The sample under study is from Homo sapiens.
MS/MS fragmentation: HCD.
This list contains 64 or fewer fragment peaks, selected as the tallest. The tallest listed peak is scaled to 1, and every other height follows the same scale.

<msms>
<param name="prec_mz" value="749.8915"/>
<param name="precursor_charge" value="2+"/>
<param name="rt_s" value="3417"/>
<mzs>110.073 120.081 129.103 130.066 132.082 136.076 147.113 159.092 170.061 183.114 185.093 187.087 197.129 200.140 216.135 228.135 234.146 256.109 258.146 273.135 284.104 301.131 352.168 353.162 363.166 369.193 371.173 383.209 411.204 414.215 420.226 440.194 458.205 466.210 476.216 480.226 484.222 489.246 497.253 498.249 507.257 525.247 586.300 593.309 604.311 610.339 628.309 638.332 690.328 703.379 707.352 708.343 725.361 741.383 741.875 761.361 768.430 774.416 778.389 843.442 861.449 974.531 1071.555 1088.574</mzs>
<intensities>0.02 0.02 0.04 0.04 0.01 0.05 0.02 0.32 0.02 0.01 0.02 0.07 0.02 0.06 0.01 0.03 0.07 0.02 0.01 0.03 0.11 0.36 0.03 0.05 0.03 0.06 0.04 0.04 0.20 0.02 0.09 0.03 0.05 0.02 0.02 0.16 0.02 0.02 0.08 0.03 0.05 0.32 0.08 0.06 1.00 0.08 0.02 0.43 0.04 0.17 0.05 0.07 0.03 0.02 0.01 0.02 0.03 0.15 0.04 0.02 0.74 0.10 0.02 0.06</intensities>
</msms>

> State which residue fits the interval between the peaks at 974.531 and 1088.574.
Taking the difference yields 114.043, in agreement with asparagine (N), residue mass 114.043.

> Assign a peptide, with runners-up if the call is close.
(pyro)-QLWNISAVPSWSK
Confidence in the match: very high

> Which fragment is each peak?
604.311 y5, 861.449 y8, 638.332 b5, 301.131 internal WN, 525.247 b4, 159.092 imm W, 411.204 b3, 703.379 y6, 774.416 y7, 974.531 y9, 420.226 y3, 610.339 a5, 497.253 a4, 586.300 y5-H2O, 234.146 y2, 708.343 b6-NH3, 200.140 internal NI-CO, 1088.574 y10, 707.352 b6-H2O, 458.205 internal PSWS, 507.257 y4, 353.162 internal PSW-H2O, 383.209 a3, 129.103 y1-H2O, 371.173 internal PSW, 778.389 b7-H2O, 725.361 b6, 228.135 internal NI, 273.135 internal WN-CO, 147.113 y1, 197.129 a2, 741.383 p-NH3^2+, 185.093 internal PS, 843.442 y8-H2O, 414.215 internal LWN, 1071.555 y10-NH3, 489.246 y4-H2O, 216.135 y2-H2O, 258.146 internal SAV

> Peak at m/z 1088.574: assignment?
Identity of m/z 1088.574: y10 - the last 10 residues (NISAVPSWSK), charge 1+.

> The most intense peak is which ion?
That peak, m/z 604.311, is y5: the last 5 residues (PSWSK), charge 1+.